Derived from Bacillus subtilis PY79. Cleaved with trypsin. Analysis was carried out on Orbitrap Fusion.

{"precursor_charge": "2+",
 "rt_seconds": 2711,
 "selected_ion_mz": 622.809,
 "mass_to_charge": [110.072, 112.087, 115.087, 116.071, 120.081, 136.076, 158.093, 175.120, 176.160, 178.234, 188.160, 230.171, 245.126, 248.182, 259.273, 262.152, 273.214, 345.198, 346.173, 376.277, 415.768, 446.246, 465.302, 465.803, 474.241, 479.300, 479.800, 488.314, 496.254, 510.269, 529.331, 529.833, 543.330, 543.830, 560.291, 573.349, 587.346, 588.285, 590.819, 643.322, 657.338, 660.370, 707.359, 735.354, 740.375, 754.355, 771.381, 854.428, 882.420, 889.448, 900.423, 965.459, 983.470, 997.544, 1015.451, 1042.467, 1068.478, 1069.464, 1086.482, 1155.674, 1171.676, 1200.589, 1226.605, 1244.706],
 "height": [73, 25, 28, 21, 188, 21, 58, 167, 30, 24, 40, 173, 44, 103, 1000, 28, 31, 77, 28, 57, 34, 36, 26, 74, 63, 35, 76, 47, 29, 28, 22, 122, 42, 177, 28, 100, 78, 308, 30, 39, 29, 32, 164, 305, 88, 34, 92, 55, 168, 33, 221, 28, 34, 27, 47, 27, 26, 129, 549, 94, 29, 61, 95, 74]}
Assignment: (+229.16)-DENFFTSR
Confidence in the match: 99%
Calculated monoisotopic mass: 1243.6036 Da; Share of listed intensity explained: 39%; Cleavages seen: 7 of 7; Protein match: Putative ABC transporter substrate-binding lipoprotein YhfQ (yhfQ, C0SP94); Residues: 205-212; Order not fixed by the main ion series: none
Ions assigned: {"immonium R-NH3": 112.087, "immonium F": 120.081, "y1-NH3+": 158.093, "y1+": 175.120, "intact tag": 230.171, "y2-NH3+": 245.126, "y2+": 262.152, "b1+": 345.198, "y3-NH3+": 346.173, "a2+": 446.246, "b2+": 474.241, "y4+": 510.269, "a3+": 560.291, "b3+": 588.285, "y5+": 657.338, "a4+": 707.359, "b4+": 735.354, "y6-NH3+": 754.355, "y6+": 771.381, "a5+": 854.428, "b5+": 882.420, "y7+": 900.423, "b6-H2O+": 965.459, "b6+": 983.470}